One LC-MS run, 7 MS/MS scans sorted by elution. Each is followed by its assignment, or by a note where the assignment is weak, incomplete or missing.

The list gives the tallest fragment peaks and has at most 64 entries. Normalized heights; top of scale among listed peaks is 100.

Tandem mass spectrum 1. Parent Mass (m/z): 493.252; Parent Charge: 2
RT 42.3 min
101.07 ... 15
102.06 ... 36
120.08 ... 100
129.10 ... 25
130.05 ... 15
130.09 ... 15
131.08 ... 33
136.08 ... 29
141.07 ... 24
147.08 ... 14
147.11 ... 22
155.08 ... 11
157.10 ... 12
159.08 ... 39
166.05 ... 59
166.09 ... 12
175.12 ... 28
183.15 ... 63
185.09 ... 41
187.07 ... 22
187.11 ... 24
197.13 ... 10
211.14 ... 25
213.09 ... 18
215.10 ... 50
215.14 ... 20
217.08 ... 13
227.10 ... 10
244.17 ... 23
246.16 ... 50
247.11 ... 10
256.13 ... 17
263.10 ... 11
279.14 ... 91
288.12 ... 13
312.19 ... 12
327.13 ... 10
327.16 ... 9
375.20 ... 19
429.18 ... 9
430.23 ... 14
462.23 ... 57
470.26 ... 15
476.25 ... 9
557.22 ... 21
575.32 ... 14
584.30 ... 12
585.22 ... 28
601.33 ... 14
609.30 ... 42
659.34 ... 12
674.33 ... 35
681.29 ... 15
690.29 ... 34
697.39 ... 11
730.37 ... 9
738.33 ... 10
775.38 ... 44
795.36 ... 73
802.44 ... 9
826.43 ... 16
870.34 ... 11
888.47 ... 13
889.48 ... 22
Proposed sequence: (+42.01)-AAAAAASPADK
Assignment confidence: moderate, 80%
Fragment matches:
* 185.09 = b_2
* 129.10 = y_1-H2O
* 147.11 = y_1
* 256.13 = b_3
* 130.09 = y_1-NH3
* 430.23 = y_4
* 157.10 = a_2
* 659.34 = y_7
* 327.16 = b_4
* 730.37 = y_8
Probably co-isolated: SAEINPEPK, charge 2, m/z 492.75; its peaks: b_2 159.08, y_2 244.17, b_3 288.12, y_4 470.26, y_5 584.30, y_6 697.39, y_7 826.43

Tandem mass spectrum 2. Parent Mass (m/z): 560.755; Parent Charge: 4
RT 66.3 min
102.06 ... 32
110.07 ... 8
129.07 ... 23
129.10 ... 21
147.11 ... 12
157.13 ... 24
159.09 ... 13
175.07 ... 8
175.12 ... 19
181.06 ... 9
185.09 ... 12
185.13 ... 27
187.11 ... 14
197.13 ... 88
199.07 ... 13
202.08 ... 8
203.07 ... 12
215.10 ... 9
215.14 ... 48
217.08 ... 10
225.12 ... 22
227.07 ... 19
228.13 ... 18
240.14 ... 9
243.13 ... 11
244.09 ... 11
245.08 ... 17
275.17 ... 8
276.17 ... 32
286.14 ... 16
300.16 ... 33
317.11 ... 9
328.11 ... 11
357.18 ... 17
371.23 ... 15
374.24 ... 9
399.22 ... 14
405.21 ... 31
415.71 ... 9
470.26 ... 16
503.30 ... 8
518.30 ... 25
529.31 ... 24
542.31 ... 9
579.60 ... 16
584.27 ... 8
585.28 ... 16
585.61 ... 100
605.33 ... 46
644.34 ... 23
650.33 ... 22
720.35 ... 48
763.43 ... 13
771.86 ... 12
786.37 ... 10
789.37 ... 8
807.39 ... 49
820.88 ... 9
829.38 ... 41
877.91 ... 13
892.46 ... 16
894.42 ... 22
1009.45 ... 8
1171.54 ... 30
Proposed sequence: EIEDPNDQKPEDWDERPK
Assignment confidence: strong, 90%
Modifications: none; Order not shown by the fragments: E1-I2, E3-D4, P5-N6, D7-Q8, P10-D12, E15-P17
Fragment matches:
* 215.14 = a_2
* 102.06 = a_1
* 1171.54 = y_9
* 529.31 = y_4
* 644.34 = y_5
* 650.33 = y_10++
* 225.12 = b_2-H2O
* 129.10 = y_1-H2O
* 585.28 = y_14+++
* 159.09 = imm(W)
* 147.11 = y_1
* 771.86 = y_12++
* 243.13 = b_2
* 415.71 = y_6++
Probably co-isolated: LADVASNDSSDSLETR, charge 3, m/z 560.60; its peaks: y_1 175.12, b_2 185.13, y_2 276.17, b_3 300.16, b_4 399.22, y_3 405.21, b_5 470.26, y_4 518.30, y_5 605.33, y_6 720.35, y_7 807.39, y_8 894.42, y_9 1009.45

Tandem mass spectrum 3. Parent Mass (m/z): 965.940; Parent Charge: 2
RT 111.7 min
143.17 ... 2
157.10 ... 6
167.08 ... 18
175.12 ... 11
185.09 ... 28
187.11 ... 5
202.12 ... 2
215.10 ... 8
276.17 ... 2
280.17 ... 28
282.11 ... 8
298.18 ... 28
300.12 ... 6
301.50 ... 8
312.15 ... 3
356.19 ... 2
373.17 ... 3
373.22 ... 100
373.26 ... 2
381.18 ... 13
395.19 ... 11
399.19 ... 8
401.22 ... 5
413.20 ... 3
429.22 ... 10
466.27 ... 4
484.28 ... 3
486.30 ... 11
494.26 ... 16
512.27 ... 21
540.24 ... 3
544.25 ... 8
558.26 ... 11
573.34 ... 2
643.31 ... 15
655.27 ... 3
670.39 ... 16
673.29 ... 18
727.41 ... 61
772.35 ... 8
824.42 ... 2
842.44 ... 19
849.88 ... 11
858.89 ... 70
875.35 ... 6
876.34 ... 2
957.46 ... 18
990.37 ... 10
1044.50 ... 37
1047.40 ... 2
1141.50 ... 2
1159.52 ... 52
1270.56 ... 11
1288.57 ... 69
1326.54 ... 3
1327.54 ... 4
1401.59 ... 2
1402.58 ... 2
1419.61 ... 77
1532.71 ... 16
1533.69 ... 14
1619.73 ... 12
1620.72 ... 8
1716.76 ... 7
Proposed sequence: VDPSLMEDSDDGPSLPTR
Assignment confidence: very strong, 99%
Modifications: none; Order not shown by the fragments: V1-D2
Fragment matches:
* 373.22 = y_3
* 1419.61 = y_13
* 858.89 = y_16++
* 1288.57 = y_12
* 727.41 = y_7
* 1159.52 = y_11
* 1044.50 = y_10
* 185.09 = int PS
* 298.18 = int PSL
* 280.17 = int PSL-H2O
* 512.27 = b_5
* 842.44 = y_8
* 957.46 = y_9
* 673.29 = int PSLMED
* 167.08 = int PS-H2O
* 494.26 = b_5-H2O
* 670.39 = y_6
* 643.31 = b_6
* 381.18 = b_4-H2O
* 1619.73 = y_15
* 1270.56 = y_12-H2O
* 558.26 = int PSLME
* 175.12 = y_1
* 849.88 = y_16-H2O++
* 486.30 = y_4
* 429.22 = int PSLM
* 399.19 = b_4
* 215.10 = b_2
* 282.11 = int DPS-H2O
* 772.35 = b_7
* 300.12 = int DPS
* 157.10 = int PS-CO
* 187.11 = a_2
* 413.20 = int DPSL
* 312.15 = b_3
* 484.28 = a_5
* 1401.59 = y_13-H2O
* 356.19 = y_3-NH3
* 1402.58 = y_13-NH3
* 573.34 = y_5
* 276.17 = y_2

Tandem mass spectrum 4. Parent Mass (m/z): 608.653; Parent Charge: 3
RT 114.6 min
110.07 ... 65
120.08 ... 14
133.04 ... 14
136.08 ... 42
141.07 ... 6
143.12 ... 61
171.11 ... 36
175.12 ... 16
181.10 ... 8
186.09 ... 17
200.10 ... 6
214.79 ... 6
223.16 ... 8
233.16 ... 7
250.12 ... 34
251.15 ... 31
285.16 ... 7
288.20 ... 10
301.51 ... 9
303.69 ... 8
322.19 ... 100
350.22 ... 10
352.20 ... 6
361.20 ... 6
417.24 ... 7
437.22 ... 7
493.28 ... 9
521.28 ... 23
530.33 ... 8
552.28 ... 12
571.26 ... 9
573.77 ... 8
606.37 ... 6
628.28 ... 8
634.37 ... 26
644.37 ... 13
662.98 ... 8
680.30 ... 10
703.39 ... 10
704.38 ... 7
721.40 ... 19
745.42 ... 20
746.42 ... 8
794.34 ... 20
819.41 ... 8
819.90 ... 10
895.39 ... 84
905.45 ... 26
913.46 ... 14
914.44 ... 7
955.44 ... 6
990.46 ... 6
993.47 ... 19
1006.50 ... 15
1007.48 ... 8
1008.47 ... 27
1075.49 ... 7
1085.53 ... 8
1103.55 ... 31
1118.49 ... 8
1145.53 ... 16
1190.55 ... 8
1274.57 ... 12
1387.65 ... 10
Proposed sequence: LHVGNISPTC(+57.02)TNLELR
Assignment confidence: very strong, 99%
Modifications: carbamidomethylation on C10; Order not shown by the fragments: L1-H2, G4-N5
Fragment matches:
* 110.07 = imm(H)
* 1103.55 = y_9
* 251.15 = b_2
* 905.45 = y_7
* 634.37 = b_6
* 521.28 = b_5
* 745.42 = y_6
* 721.40 = b_7
* 175.12 = y_1
* 1006.50 = y_8
* 133.04 = imm(C(cam))
* 644.37 = y_5
* 552.28 = y_9++
* 288.20 = y_2
* 350.22 = b_3
* 703.39 = b_7-H2O
* 1085.53 = y_9-H2O
* 530.33 = y_4
* 223.16 = a_2
* 704.38 = b_7-NH3
* 417.24 = y_3
* 285.16 = int GNI
* 606.37 = a_6
* 352.20 = b_7-H2O++
* 361.20 = b_7++

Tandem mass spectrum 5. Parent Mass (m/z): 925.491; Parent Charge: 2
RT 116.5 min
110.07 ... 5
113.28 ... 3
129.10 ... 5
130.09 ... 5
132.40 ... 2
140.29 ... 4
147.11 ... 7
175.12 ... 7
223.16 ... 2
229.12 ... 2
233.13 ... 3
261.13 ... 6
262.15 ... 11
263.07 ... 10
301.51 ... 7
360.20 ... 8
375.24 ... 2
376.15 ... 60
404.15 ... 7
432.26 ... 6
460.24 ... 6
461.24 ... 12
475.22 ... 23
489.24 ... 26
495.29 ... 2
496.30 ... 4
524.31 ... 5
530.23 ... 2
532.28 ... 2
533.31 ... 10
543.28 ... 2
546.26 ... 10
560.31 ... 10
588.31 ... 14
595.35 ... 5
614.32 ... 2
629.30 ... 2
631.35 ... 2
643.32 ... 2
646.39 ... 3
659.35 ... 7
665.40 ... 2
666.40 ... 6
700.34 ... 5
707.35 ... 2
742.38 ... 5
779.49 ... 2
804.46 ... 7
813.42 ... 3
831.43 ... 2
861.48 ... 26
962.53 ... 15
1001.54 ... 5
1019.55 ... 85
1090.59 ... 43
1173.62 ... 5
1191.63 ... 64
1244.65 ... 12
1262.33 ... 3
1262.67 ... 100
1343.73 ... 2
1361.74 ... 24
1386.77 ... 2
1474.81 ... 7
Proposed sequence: IDM(+15.99)LVATAGTGGTITGISR
Assignment confidence: very strong, 99%
Modifications: oxidation on M3; Order not shown by the fragments: I1-D2, G12-T13
Fragment matches:
* 1262.67 = y_14
* 1019.55 = y_11
* 1191.63 = y_13
* 376.15 = b_3
* 1090.59 = y_12
* 489.24 = b_4
* 861.48 = y_9
* 1361.74 = y_15
* 475.22 = int DM(+15.99)LV
* 962.53 = y_10
* 588.31 = b_5
* 1244.65 = y_14-H2O
* 461.24 = a_4
* 262.15 = y_2
* 533.31 = y_5
* 263.07 = int DM(+15.99)
* 560.31 = a_5
* 360.20 = int M(+15.99)LV
* 175.12 = y_1
* 659.35 = b_6
* 1474.81 = y_16
* 804.46 = y_8
* 432.26 = y_4
* 261.13 = int M(+15.99)L
* 742.38 = b_7-H2O
* 1001.54 = y_11-H2O
* 1173.62 = y_13-H2O
* 524.31 = b_5-CH4SO
* 233.13 = int M(+15.99)L-CO
* 813.42 = b_8-H2O
* 646.39 = y_6
* 229.12 = b_2
* 1343.73 = y_15-H2O
* 831.43 = b_8
* 375.24 = y_3
* 631.35 = a_6

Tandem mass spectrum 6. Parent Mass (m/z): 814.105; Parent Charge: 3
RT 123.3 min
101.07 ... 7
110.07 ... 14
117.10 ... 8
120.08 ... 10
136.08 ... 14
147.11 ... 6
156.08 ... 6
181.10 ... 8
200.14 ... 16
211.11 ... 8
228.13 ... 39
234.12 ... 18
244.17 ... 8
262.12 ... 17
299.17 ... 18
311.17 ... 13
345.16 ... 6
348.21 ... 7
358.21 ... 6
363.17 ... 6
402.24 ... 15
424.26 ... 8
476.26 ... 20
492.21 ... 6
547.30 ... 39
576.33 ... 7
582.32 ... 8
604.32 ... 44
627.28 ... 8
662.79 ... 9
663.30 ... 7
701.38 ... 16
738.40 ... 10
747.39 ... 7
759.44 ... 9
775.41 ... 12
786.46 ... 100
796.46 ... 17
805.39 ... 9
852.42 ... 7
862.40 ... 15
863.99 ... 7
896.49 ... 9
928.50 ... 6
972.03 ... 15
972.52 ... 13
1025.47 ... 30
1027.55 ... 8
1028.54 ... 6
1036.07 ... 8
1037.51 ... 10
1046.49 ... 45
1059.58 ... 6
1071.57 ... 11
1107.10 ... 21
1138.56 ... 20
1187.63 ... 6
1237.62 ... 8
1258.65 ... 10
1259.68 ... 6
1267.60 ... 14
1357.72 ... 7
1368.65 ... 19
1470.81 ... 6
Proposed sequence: VQAAQSEAKVVSQYHELVVQAR
Assignment confidence: strong, 90%
Modifications: none; Order not shown by the fragments: V1-Q2, A8-Y14, H15-R22
Fragment matches:
* 547.30 = b_11-H2O++
* 228.13 = b_2
* 1107.10 = y_20++
* 476.26 = y_8++
* 299.17 = b_3
* 796.46 = y_7-H2O
* 200.14 = a_2
* 972.03 = y_17++
* 110.07 = imm(H)
* 136.08 = imm(Y)
* 1071.57 = y_19++
* 738.40 = y_20+++
* 1036.07 = y_18++
* 211.11 = b_2-NH3
* 1027.55 = y_18-NH3++
* 863.99 = y_15++
* 101.07 = imm(Q)
* 928.50 = y_16++

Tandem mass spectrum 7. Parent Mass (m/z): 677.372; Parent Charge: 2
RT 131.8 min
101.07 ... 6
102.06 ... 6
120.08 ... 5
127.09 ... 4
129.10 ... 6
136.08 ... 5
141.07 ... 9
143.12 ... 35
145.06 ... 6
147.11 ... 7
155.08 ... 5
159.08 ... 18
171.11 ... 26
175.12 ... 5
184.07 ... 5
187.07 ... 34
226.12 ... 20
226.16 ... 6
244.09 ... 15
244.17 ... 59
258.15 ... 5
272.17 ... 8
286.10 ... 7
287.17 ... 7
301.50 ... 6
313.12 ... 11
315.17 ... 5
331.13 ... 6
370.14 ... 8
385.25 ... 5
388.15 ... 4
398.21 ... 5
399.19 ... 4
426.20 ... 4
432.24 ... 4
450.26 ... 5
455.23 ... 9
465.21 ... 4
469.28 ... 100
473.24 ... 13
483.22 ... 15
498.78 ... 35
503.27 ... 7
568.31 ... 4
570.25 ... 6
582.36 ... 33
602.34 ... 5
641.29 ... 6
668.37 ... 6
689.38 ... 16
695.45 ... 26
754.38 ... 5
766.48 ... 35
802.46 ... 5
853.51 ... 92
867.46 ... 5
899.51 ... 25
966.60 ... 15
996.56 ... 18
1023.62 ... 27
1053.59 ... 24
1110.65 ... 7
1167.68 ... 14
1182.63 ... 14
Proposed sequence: GEGSGLSALLPQPK
Assignment confidence: very strong, 99%
Modifications: none; Order not shown by the fragments: G1-E2, P11-Q12
Fragment matches:
* 469.28 = y_4
* 853.51 = y_8
* 244.17 = y_2
* 766.48 = y_7
* 187.07 = b_2
* 582.36 = y_5
* 1023.62 = y_10
* 695.45 = y_6
* 226.12 = int PQ
* 159.08 = a_2
* 483.22 = b_6-H2O
* 966.60 = y_9
* 244.09 = b_3
* 1167.68 = y_12
* 313.12 = b_4-H2O
* 370.14 = b_5-H2O
* 1110.65 = y_11
* 147.11 = y_1
* 102.06 = imm(E)
* 570.25 = b_7-H2O
* 641.29 = b_8-H2O
* 331.13 = b_4
* 101.07 = imm(Q)
* 129.10 = y_1-H2O
* 226.16 = y_2-H2O
* 668.37 = p-H2O++
* 145.06 = int GS
* 754.38 = b_9-H2O
* 385.25 = int LSAL
* 258.15 = int SGL
* 867.46 = b_10-H2O
* 315.17 = int GSGL
* 388.15 = b_5
Probably co-isolated: AVEGPPLSVAWAR, charge 2, m/z 676.87; its peaks: b_2 171.11, y_1 175.12, y_3 432.24, y_4 503.27, y_5 602.34, y_6 689.38, y_7 802.46, y_8 899.51, y_9 996.56, y_10 1053.59, y_11 1182.63

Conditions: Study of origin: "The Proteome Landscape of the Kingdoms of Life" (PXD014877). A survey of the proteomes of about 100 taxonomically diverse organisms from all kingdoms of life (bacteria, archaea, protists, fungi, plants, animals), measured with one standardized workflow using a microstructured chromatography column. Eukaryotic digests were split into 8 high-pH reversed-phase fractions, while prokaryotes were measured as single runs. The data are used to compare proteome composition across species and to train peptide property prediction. Experimental condition: organism: Gallus gallus; fraction: high-pH fraction 7. Cleavage enzyme: trypsin. Run on Q Exactive, fragmented with HCD.